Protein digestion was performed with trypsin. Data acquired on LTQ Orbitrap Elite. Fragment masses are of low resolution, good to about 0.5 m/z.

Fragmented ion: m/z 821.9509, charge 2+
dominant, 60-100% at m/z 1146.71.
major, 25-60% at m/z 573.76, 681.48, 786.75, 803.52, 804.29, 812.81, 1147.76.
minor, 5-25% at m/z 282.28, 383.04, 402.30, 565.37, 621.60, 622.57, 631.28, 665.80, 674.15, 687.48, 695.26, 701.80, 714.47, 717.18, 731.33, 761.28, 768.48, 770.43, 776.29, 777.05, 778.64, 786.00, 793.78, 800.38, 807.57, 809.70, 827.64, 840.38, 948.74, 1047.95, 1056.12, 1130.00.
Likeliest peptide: [-17.0265]-QAVTNPTNTLFAVKR - near certain, 99%
Formula: C73H119N21O22 | Calculated mass: 1641.8839 Da | Matched intensity: 42% | Bond coverage: 5 of 14 | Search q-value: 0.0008
Fragment assignments: y10 (1146.71), parent-18^2 (812.81), y10+i (1147.76), y10^2 (573.76), y12^2 (681.48), y8 (948.74), b7 (695.26), y3 (402.30), b4 (383.04), b3 (282.28)